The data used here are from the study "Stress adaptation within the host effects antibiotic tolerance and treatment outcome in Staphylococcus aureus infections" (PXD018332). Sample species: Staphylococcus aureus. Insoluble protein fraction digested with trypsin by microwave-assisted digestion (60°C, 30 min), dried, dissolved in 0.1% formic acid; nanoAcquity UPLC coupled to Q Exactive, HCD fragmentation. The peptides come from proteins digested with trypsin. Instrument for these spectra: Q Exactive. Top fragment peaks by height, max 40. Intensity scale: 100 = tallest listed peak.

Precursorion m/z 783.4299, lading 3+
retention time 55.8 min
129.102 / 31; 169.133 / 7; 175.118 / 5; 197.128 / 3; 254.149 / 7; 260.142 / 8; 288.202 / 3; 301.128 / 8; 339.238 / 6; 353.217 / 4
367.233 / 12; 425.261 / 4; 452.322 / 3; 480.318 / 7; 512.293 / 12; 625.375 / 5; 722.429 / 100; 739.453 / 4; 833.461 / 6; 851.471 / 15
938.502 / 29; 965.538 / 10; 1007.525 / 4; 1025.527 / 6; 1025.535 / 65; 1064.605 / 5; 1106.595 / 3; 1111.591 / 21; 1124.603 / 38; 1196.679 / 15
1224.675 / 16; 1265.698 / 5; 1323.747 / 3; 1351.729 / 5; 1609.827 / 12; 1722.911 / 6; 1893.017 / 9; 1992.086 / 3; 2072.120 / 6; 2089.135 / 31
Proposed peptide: MKPVGLIGNSGGIVSSEPLSHLR
Assignment confidence: secure, 99%
Modifications: none | Formula: C102H174N30O31S | Precursor error: -0.1 ppm | Measured neutral mass: 2347.268 Da | Order taken from the database: M1-K2, G5-L6, G8-S10
Annotation: 175.118 is y1; 288.202 is y2; 425.261 is y3; 512.293 is y4; 625.375 is y5; 722.429 is y6; 851.471 is y7; 938.502 is y8; 1025.535 is y9; 1124.603 is y10; 1351.729 is y13; 1609.827 is y16; 1722.911 is y17; 1893.017 is y19; 1992.086 is y20; 2089.135 is y21; 260.142 is b2; 739.453 is b7; 1111.591 is b12; 1224.675 is b13; 1323.747 is b14; 833.461 is y7-H2O; 1007.525 is y9-H2O; 1106.595 is y10-H2O; 2072.120 is y21-NH3; 1196.679 is a13; 169.133 is PV-CO internal; 197.128 is PV internal; 254.149 is PVG internal; 367.233 is PVGL internal; 480.318 is PVGLI internal